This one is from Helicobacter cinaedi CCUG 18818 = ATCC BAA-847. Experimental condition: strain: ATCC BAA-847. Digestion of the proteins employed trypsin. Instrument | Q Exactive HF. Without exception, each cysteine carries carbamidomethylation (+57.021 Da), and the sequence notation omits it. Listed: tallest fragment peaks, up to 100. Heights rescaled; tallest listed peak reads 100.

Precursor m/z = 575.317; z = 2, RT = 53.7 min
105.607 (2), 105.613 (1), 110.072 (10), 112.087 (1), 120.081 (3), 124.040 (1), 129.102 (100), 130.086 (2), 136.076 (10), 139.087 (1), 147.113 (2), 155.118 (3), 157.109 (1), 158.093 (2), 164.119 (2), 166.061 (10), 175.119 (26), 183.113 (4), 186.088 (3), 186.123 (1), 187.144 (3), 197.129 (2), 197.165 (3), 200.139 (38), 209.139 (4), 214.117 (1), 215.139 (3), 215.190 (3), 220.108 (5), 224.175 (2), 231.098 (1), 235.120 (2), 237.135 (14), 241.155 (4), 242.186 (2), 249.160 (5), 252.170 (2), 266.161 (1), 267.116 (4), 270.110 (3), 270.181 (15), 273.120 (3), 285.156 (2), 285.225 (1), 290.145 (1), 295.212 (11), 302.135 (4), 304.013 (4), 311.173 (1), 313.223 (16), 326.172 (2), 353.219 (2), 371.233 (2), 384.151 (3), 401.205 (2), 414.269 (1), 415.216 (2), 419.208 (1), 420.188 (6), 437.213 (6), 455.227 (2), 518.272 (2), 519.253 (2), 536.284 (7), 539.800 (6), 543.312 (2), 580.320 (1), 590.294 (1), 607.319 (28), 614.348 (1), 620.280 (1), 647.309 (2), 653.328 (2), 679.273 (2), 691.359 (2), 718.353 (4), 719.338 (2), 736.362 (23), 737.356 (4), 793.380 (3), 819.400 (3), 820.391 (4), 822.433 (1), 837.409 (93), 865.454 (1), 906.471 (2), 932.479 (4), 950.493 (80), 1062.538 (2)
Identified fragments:
y(1) 175.119
y(2) 290.145
y(3) 437.213
y(4) 536.284
y(5) 607.319
y(6) 736.362
y(7) 837.409
y(7)++ 419.208
y(8) 950.493
y(9)++ 539.800
b(2) 200.139
b(3) 313.223
b(4) 414.269
b(5) 543.312
b(6) 614.348
y(1)-H2O 157.109
y(1)-NH3 158.093
y(2)-NH3 273.120
y(3)-NH3 420.188
y(4)-H2O 518.272
y(4)-NH3 519.253
y(5)-NH3 590.294
y(6)-H2O 718.353
y(6)-NH3 719.338
y(7)-H2O 819.400
y(8)-H2O 932.479
b(2)-NH3 183.113
b(3)-H2O 295.212
a(3) 285.225
int(IT-CO) 187.144
int(IT-H2O) 197.129
int(IT) 215.139
int(TE) 231.098
int(KI) 242.186
int(TEA) 302.135
int(TEAV) 401.205
int(ITEA) 415.216
immonium R-NH3 112.087
immonium F 120.081
Peptide: AKITEAVFDR
Match confidence: very strong, 99%
Other contenders: none in contention
Share of listed intensity explained: 61% | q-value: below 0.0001 | Source protein: Large ribosomal subunit protein uL18 (rplR, A0AAI8MM60) | Residues: 86-95 | Residues whose order the peaks leave open: none